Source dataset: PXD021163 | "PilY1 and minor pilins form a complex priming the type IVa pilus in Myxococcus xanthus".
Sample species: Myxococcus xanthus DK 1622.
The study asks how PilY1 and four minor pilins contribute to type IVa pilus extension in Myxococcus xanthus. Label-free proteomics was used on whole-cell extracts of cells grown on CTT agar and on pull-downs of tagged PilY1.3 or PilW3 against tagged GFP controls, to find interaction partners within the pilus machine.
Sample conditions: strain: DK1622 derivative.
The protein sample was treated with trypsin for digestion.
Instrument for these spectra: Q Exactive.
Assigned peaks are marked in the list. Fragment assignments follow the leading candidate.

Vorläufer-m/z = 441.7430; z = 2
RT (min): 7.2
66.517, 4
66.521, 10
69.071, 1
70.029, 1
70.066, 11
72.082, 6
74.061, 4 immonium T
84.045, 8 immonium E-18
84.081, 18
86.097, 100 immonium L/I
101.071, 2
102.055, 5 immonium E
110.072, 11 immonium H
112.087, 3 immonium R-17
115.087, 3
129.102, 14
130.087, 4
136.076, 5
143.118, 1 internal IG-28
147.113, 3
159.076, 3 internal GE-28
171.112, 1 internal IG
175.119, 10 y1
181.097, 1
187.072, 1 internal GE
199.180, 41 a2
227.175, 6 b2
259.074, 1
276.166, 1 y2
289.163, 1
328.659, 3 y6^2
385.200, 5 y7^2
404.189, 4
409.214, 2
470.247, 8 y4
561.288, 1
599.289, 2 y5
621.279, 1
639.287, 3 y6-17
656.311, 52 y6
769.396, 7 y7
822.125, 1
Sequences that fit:
1. IIGEGHTR, probability 0.99
Modified residues: none; Monoisotopic mass: 881.4719 Da; Intensity explained: 74%; Cleavages seen: 6 of 7; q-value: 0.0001; Protein match: Enoyl-CoA hydratase/isomerase family protein (MXAN_5841, Q1D045); Residues: 166-173; Order taken from the database: G5-H6